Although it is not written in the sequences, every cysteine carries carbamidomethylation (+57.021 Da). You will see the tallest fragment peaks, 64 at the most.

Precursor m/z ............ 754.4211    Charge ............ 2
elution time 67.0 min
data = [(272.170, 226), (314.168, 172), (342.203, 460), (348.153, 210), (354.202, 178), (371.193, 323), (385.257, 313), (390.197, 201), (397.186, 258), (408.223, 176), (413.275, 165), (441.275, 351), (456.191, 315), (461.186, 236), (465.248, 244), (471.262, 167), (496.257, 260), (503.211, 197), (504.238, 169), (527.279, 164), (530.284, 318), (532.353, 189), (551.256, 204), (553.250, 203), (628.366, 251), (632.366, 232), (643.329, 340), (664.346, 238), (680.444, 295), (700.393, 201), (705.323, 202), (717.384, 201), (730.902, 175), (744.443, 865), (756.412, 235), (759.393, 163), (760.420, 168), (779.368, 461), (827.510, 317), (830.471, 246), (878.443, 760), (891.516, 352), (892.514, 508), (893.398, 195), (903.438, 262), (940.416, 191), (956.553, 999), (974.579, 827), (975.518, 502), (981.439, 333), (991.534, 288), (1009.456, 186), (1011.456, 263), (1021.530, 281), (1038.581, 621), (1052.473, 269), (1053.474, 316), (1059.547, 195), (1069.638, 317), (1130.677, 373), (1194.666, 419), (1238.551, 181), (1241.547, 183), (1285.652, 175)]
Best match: AEIGVFFPM[+15.9949]IVLR
ID confidence: highly likely
Other possibilities: n/a
Modifications: oxidation on M9
Elemental formula: C72H114N16O17S
Intensity explained: 24%
Precursor neutral mass: 1506.828 Da
Order not fixed by the main ion series: A1-I3, P8-R13
Fragment matches: y6 at 744.44, y7 at 891.52, y8 at 1038.58, y10 at 1194.67, b3 at 314.17, b4 at 371.19, y6-CH4SO at 680.44, y7-CH4SO at 827.51, y8-CH4SO at 974.58, y10-CH4SO at 1130.68

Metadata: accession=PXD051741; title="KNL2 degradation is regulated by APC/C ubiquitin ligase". Organism of origin: Arabidopsis thaliana. Cleaved with trypsin. Acquisition was done on maXis.